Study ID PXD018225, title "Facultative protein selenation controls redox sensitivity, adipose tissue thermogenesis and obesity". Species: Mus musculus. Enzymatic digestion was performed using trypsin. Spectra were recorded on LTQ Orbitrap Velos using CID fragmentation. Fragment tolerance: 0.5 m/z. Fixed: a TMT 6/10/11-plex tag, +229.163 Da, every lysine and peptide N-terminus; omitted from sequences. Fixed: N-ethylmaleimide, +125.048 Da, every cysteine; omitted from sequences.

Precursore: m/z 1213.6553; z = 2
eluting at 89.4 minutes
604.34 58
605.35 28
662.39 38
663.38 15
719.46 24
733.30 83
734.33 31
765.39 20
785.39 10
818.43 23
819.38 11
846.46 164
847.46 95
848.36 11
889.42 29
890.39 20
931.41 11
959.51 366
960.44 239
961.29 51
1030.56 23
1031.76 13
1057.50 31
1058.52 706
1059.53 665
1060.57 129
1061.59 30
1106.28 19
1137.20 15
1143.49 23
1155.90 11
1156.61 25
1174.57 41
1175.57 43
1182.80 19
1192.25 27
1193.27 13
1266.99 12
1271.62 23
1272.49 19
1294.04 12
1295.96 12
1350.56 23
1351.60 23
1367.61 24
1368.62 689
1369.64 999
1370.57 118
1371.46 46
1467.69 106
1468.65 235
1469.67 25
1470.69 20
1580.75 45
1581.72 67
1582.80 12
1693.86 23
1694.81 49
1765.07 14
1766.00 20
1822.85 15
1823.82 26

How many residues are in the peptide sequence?
Peptide length = 18 residues.

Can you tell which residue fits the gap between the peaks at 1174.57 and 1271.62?
Gap 97.05: proline (P), residue mass 97.05.

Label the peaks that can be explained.
604.34 [y2 +CK], 719.46 [y3 +D], 889.42 [y5 +AV], 1174.57 [y8 +DAV], 1271.62 [y9 +P], 1368.62 [y10 +P], 1467.69 [y11 +V], 1693.86 [y13 +LI], 662.39 [b4], 733.30 [b5 +A], 846.46 [b6 +L], 959.51 [b7 +I], 1058.52 [b8 +V], 1367.61 [b11 +PPD], 1156.61 [y8-H2O], 1350.56 [y10-H2O], 1351.60 [y10-NH3], 1030.56 [a8], 605.35 [y2 iso1], 663.38 [b4 iso1], 890.39 [y5 iso1], 960.44 [b7 iso1], 1272.49 [y9 iso1]

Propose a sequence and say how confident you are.
SSEEALIVPPDAVAVDCK
Confidence in the match: very high

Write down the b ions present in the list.
b4, b5, b6, b7, b8 and b11.

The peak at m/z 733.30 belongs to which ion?
The peak at m/z 733.30 is assigned to b5, which represents the first 5 residues (SSEEA), charge 1+.

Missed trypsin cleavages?
No missed cleavages.